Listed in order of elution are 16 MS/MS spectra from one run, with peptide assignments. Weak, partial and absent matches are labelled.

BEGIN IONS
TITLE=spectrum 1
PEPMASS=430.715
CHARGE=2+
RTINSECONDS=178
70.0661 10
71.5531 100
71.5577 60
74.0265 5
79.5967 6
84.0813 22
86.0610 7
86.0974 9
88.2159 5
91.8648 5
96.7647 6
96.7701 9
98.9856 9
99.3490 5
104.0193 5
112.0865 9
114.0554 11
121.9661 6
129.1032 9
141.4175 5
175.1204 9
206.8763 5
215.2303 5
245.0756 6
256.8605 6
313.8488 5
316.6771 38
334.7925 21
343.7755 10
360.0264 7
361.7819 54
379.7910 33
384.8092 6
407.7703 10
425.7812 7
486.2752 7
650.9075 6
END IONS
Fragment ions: no ion series assigned
Match: no reliable match
Neutral mass: 859.415 Da

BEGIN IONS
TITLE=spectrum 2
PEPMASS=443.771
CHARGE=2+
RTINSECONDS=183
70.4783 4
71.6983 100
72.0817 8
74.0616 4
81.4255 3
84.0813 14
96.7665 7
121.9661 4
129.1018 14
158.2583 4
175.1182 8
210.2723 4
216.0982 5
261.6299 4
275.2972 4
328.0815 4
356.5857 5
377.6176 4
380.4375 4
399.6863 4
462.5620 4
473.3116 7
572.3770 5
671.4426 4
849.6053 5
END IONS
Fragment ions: 473.31 -> y4, 572.38 -> y5, 671.44 -> y6, 216.10 -> b2, 129.10 -> y1-18, 72.08 -> immonium V, 84.08 -> immonium K-17
Match: NTVVPTKK
Confidence: 0.75
Alternative assignments: none of these 0.25
Neutral mass: 885.527 Da

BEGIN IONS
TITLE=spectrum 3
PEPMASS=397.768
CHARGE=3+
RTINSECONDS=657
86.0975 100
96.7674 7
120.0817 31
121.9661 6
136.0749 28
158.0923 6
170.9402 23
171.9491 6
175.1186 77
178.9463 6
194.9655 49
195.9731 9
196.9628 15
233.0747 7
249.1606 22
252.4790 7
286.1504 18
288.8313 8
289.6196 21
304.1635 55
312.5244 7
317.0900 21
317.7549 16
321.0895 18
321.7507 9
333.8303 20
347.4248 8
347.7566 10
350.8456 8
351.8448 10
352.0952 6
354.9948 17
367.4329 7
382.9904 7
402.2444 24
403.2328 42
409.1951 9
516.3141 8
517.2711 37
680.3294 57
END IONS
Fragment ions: no ion series assigned
Match: no reliable match
Neutral mass: 1190.282 Da

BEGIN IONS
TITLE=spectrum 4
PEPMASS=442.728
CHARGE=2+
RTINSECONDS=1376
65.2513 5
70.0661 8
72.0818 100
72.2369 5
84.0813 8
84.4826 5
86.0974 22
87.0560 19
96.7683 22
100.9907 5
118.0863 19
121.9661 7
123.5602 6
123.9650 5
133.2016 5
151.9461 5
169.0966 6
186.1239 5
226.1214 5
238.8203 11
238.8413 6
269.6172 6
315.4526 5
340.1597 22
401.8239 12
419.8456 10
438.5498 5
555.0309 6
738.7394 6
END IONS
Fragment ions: no ion series assigned
Match: none found
Neutral mass: 883.441 Da

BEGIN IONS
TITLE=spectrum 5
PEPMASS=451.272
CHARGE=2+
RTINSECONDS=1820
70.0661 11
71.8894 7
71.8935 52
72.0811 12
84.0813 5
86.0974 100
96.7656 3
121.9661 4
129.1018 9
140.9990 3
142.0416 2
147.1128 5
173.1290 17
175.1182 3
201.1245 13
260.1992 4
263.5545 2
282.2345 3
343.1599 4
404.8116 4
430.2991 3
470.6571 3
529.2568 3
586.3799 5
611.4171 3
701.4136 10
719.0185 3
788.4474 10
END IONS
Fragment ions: 147.11 -> y1, 260.20 -> y2, 430.30 -> y4, 701.41 -> y7, 788.45 -> y8, 201.12 -> b2, 129.10 -> y1-18, 173.13 -> a2, 343.16 -> int(DGVA), 72.08 -> immonium V, 84.08 -> immonium K-17, 86.10 -> immonium L/I
Match: LSDGVAVLK
Confidence: 0.85
Alternative assignments: none of these 0.15
Elemental formula: C40H72N10O13
Calculated mass: 900.5280 Da
Explained intensity: 64%
Source protein: 60 kDa heat shock protein, mitochondrial (Hspd1, P63039)
Organism: Rattus norvegicus
Neutral mass: 900.529 Da

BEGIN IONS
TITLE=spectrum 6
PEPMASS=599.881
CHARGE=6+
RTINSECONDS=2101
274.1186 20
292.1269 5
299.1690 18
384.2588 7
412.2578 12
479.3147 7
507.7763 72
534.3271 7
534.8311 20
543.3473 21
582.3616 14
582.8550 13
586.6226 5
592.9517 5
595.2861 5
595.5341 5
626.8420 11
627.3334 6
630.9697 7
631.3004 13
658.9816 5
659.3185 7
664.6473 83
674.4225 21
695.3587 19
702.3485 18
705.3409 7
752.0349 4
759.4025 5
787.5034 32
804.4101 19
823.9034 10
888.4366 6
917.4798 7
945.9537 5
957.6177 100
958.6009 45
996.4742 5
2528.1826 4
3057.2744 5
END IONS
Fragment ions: no ion series assigned
Match: none found
Neutral mass: 3593.242 Da

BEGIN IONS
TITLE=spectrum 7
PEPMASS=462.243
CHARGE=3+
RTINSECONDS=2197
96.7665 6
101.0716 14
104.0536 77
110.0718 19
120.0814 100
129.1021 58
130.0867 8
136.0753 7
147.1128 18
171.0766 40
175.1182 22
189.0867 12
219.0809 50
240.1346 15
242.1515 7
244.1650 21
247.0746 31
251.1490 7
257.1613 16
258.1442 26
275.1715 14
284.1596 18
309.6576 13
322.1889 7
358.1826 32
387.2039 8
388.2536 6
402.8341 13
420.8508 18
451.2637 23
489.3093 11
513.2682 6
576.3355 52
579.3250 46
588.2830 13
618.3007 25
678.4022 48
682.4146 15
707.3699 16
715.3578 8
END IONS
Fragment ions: 147.11 -> y1, 275.17 -> y2, 388.25 -> y3, 489.31 -> y4, 576.34 -> y5, 707.37 -> y6, 258.14 -> b2, 129.10 -> y1-18, 130.09 -> y1-17, 257.16 -> y2-18, 240.13 -> b2-18, 513.27 -> b5-18, 101.07 -> immonium Q, 104.05 -> immonium M, 120.08 -> immonium F
Match: EKVSSFMSTLQK
Confidence: 0.99
Elemental formula: C60H101N15O20S
Calculated mass: 1383.7068 Da
Explained intensity: 46%
Source protein: Apolipoprotein A-IV (Apoa4, P02651)
Organism: Rattus norvegicus
Neutral mass: 1383.707 Da

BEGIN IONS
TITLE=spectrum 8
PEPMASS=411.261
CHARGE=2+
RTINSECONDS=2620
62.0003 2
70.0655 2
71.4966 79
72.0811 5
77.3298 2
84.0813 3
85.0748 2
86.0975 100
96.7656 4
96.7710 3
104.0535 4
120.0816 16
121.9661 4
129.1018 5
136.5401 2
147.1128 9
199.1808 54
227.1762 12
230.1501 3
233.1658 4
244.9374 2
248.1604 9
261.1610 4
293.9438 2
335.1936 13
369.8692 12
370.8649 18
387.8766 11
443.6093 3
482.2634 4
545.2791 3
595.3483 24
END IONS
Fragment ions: 147.11 -> y1, 248.16 -> y2, 335.19 -> y3, 482.26 -> y4, 595.35 -> y5, 227.18 -> b2, 129.10 -> y1-18, 230.15 -> y2-18, 199.18 -> a2, 233.17 -> int(LF-28), 261.16 -> int(LF), 84.08 -> immonium K-17, 86.10 -> immonium L/I, 120.08 -> immonium F
Match: LILFSTK
Confidence: 0.85
Alternative assignments: none of these 0.15
Elemental formula: C40H68N8O10
Calculated mass: 820.5058 Da
Explained intensity: 62%
Source protein: Proprotein convertase subtilisin/kexin type 9 (Pcsk9, P59996)
Organism: Rattus norvegicus
Neutral mass: 820.507 Da

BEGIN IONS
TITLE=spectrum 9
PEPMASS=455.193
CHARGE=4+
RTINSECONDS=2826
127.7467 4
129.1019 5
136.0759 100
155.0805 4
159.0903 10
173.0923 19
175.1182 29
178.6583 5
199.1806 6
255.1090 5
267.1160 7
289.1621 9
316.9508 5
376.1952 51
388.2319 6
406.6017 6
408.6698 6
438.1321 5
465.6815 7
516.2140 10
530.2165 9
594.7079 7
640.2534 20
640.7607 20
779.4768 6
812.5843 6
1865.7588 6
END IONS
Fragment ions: no ion series assigned
Match: unidentified
Neutral mass: 1816.743 Da

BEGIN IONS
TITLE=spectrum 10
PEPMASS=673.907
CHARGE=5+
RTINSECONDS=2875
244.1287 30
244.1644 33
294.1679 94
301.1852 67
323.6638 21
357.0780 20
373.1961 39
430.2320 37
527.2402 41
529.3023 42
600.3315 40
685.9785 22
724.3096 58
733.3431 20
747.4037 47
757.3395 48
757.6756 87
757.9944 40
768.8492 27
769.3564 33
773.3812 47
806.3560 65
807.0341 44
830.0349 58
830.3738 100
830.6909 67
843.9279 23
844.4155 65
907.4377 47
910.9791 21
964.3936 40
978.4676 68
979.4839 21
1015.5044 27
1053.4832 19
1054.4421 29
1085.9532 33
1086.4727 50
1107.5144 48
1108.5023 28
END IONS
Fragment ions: no ion series assigned
Match: unassigned
Neutral mass: 3364.499 Da

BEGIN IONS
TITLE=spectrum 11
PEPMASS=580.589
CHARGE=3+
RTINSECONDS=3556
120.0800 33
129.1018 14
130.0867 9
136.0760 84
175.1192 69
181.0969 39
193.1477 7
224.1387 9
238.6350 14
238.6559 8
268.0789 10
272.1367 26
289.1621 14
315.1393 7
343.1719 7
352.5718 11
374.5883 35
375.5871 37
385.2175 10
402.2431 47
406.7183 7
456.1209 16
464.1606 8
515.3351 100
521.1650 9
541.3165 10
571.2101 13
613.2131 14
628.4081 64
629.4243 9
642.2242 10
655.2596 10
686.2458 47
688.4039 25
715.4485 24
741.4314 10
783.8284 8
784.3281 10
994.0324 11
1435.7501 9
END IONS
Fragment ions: no ion series assigned
Match: no reliable match
Neutral mass: 1738.745 Da

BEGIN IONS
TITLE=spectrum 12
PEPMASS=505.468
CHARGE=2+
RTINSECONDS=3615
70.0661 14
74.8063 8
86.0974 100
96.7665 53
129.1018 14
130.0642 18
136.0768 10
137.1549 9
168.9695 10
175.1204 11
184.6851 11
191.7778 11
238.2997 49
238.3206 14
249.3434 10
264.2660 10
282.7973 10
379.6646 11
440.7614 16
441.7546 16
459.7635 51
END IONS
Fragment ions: no ion series assigned
Match: no peptide assigned
Neutral mass: 1008.921 Da

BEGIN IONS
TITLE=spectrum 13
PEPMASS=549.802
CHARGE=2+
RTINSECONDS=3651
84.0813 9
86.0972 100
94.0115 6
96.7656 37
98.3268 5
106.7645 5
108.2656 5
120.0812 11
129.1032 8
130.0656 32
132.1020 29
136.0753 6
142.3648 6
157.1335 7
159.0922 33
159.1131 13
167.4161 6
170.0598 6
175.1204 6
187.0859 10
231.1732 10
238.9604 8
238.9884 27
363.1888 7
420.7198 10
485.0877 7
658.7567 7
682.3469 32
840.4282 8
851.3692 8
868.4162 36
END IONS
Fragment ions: no ion series assigned
Match: no peptide assigned
Neutral mass: 1097.589 Da

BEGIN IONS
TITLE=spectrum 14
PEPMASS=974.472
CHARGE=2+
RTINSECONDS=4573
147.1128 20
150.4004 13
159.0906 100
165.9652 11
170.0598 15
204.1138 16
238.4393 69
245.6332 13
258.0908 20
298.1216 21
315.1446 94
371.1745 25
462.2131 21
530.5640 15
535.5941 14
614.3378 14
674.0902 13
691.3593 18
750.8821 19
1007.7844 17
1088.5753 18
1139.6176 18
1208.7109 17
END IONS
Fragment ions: 147.11 -> y1, 1139.62 -> y11, 315.14 -> b2, 462.21 -> b3, 298.12 -> b2-17, 159.09 -> immonium W
Match: WQFMSEGSDVGFGIFLK
Confidence: 0.85
Alternative assignments: none of these 0.15
Elemental formula: C92H130N20O25S
Calculated mass: 1946.9237 Da
Explained intensity: 46%
Source protein: SEC14-like protein 2 (Sec14l2, Q99MS0)
Organism: Rattus norvegicus
Neutral mass: 1946.929 Da

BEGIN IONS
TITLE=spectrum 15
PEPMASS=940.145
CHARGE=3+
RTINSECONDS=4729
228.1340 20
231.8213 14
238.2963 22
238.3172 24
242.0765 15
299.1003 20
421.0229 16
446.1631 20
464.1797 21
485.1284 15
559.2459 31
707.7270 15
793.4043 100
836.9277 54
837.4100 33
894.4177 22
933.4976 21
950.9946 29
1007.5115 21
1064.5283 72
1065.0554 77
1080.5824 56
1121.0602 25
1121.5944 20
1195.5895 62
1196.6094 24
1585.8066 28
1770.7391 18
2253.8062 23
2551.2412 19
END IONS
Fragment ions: no ion series assigned
Match: none found
Neutral mass: 2817.413 Da

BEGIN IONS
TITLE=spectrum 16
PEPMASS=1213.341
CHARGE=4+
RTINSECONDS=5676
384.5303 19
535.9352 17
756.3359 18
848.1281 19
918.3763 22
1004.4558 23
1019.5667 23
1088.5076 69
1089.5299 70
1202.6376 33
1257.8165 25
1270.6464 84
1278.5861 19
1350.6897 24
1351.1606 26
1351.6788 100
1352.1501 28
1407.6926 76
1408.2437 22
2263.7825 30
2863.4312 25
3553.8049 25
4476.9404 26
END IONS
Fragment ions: no ion series assigned
Match: unidentified
Neutral mass: 4849.335 Da

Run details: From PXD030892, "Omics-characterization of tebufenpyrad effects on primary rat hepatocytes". Sample species: Rattus norvegicus. Sample details: treatment: vehicle (DMSO); dose: 0 µM (1% DMSO); time: 24 h. The protease used was trypsin. The mass spectrometer was Q Exactive.